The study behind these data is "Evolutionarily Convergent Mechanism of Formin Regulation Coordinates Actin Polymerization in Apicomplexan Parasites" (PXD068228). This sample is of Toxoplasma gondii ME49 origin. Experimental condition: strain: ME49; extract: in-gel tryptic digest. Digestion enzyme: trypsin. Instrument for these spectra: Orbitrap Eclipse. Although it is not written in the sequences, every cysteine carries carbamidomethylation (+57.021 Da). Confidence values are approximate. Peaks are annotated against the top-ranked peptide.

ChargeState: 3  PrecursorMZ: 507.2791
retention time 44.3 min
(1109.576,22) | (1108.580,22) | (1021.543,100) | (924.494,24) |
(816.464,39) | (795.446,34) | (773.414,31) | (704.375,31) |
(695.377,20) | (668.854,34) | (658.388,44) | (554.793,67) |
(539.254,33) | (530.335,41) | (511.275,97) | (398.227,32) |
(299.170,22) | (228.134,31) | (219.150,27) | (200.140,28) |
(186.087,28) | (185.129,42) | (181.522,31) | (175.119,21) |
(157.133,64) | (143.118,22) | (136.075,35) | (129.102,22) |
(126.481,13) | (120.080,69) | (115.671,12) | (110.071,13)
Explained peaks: 110.071 = imm H, 157.133 = a2, 175.119 = y1, 185.129 = b2, 186.087 = int. AN, 200.140 = int. NL-CO, 228.134 = int. NL, 299.170 = b3, 398.227 = y6++, 511.275 = y8++, 530.335 = y4, 554.793 = y9++, 658.388 = y5, 795.446 = y6, 924.494 = y7, 1021.543 = y8, 1108.580 = y9, 1109.576 = y9 iso1
Match: LANLSPEHQEIIR
Assignment confidence: 99%
Mods: none | Molecular formula: C66H110N20O21 | Calculated mass: 1518.8154 Da | Error: +0.0 ppm | Bonds covered: 9 of 12 | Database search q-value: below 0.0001 | Species: Toxoplasma gondii | Precursor neutral mass: 1518.815 Da